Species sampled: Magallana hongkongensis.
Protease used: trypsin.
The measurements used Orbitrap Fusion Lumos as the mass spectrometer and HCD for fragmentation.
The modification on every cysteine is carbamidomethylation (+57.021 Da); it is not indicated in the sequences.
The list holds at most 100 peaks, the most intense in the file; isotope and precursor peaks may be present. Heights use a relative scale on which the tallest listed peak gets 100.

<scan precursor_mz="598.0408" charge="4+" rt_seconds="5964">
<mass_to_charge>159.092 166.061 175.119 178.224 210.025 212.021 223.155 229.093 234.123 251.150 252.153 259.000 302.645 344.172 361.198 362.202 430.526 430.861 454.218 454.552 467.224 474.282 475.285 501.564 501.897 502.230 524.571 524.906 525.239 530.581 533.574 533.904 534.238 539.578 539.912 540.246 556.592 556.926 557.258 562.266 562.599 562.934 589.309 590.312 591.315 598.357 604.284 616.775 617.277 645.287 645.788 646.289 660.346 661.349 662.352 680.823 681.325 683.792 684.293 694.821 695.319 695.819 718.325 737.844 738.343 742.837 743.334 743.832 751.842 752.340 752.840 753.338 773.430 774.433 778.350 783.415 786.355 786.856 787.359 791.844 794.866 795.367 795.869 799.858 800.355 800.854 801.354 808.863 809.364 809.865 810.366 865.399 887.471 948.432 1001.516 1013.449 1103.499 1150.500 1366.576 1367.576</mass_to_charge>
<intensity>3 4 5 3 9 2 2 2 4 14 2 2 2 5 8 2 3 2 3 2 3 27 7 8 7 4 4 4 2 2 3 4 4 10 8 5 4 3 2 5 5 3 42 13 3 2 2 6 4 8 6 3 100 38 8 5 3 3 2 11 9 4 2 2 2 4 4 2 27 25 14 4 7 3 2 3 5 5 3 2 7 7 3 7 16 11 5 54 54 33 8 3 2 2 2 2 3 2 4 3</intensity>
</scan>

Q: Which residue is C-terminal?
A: R (arginine).

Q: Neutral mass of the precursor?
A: With 1.00728 as the proton mass, (m/z − 1.00728) × 4 = 2388.134 Da.

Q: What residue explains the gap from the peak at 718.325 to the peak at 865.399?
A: A gap of 147.074 fits phenylalanine (F), residue mass 147.068.

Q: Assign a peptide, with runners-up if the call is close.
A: IHTDHGGFTHEGVNNIADIWR
Probability: 99%
Could also be: none found

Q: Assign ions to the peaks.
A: immonium W (159.092), y(1) (175.119), a(2) (223.155), internal NN (229.093), b(2) (251.150), b(2) isotope (252.153), b(5)^2 (302.645), y(2)-NH3 (344.172), y(2) (361.198), y(2) isotope (362.202), b(12)^3 (430.526), b(12)^3 isotope (430.861), b(4) (467.224), y(3) (474.282), y(3) isotope (475.285), b(14)^3 (501.564), b(14)^3 isotope (501.897), b(14)^3 2nd isotope (502.230), b(15)^3 (539.578), b(15)^3 isotope (539.912), b(15)^3 2nd isotope (540.246), y(4) (589.309), y(4) isotope (590.312), y(4) 2nd isotope (591.315), b(5) (604.284), b(11)^2 (616.775), b(11)^2 isotope (617.277), b(12)^2 (645.287), b(12)^2 isotope (645.788), b(12)^2 2nd isotope (646.289), y(5) (660.346), y(5) isotope (661.349), y(5) 2nd isotope (662.352), b(13)^2 (694.821), b(13)^2 isotope (695.319), b(13)^2 2nd isotope (695.819), b(7) (718.325), b(14)-H2O^2 (742.837), b(14)-H2O^2 isotope (743.334), b(14)-H2O^2 2nd isotope (743.832), b(14)^2 (751.842), b(14)^2 isotope (752.340), b(14)^2 2nd isotope (752.840), b(14)^2 3rd isotope (753.338), y(6) (773.430), y(6) isotope (774.433), b(15)-H2O^2 (799.858), b(15)-NH3^2 (800.355), b(15)-NH3^2 isotope (800.854), b(15)-NH3^2 2nd isotope (801.354), b(15)^2 (808.863), b(15)^2 isotope (809.364), b(15)^2 2nd isotope (809.865), b(15)^2 3rd isotope (810.366), b(8) (865.399), y(7) (887.471), b(9)-H2O (948.432), y(8) (1001.516), b(10) (1103.499)

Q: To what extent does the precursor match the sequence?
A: Using the theoretical m/z of 598.0413, one obtains an error of -0.8 ppm.

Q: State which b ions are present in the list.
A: b2, b4, b5, b7, b8, b10, b11, b12, b13, b14 and b15.